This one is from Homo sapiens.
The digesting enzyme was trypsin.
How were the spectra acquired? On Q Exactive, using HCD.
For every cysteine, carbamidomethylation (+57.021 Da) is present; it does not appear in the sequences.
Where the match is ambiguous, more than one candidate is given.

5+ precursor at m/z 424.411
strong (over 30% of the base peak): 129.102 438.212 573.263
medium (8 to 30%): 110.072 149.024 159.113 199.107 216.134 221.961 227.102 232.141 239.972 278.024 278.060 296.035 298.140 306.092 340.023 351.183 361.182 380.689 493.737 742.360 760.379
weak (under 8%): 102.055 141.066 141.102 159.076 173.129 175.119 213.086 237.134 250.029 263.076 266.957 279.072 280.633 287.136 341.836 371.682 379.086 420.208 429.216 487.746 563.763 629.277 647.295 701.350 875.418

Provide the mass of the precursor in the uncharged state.
The value is 2117.019 Da, the product of (m/z − 1.00728) and 5.

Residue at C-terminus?
Arginine (R)

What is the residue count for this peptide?
Its length is 20 residues.

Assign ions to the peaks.
- imm(E), 102.06
- imm(H), 110.07
- a2, 159.08
- y1, 175.12
- internal PE-CO, 199.11
- internal PD, 213.09
- internal SK, 216.13
- internal PE, 227.10
- y2, 232.14
- internal HV, 237.13
- b5^2, 280.63
- y5^2, 287.14
- internal PEA, 298.14
- y6^2, 351.18
- y3, 361.18
- b7-H2O^2, 371.68
- b7^2, 380.69
- b8-H2O^2, 420.21
- b8^2, 429.22
- y8^2, 438.21
- y9^2, 487.75
- b9^2, 493.74
- b11-H2O^2, 563.76
- y5, 573.26
- b6-H2O, 629.28
- b6, 647.30
- y6, 701.35
- b7-H2O, 742.36
- b7, 760.38
- y8, 875.42

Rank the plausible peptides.
GEHVHSLPEASVSSKPDEGR
Posterior probability: 0.99

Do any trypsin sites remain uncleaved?
Missed sites: 0.